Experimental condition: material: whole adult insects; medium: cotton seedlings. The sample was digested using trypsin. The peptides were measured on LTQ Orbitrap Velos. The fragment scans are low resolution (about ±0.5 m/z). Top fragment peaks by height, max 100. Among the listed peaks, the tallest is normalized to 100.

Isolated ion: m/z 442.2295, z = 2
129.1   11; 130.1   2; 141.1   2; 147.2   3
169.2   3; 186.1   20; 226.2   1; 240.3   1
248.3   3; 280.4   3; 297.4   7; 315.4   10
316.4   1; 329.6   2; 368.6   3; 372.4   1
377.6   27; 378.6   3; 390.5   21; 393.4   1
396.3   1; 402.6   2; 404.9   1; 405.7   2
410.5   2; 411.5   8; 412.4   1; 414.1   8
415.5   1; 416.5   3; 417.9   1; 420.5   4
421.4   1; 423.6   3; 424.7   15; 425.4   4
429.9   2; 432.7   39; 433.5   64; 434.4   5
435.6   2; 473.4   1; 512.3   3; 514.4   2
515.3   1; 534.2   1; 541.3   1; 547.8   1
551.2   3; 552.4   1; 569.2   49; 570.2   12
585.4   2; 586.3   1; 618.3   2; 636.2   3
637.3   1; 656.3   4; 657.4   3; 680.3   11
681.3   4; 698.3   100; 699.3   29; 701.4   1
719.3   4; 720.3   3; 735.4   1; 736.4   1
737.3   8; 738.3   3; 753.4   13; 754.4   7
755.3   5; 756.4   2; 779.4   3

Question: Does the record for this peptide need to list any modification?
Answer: Nope.

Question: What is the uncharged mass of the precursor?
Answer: 882.444 Da, where the mass equals 2 times (m/z − 1.00728).

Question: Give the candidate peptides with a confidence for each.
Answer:
- GKEGTYTK (confidence 99%)

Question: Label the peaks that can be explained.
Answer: 129.1 is y1-H2O; 147.2 is y1; 169.2 is b2-NH3; 186.1 is b2; 433.5 is precursor-H2O++; 512.3 is y4; 551.2 is y5-H2O; 552.4 is y5-H2O iso1; 569.2 is y5; 570.2 is y5 iso1; 636.2 is b6; 637.3 is b6 iso1; 680.3 is y6-H2O; 698.3 is y6; 699.3 is y6 iso1; 719.3 is b7-H2O; 737.3 is b7; 738.3 is b7 iso1

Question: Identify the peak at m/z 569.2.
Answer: m/z 569.2 is assigned as y5, that is, the last 5 residues (GTYTK), charge 1+.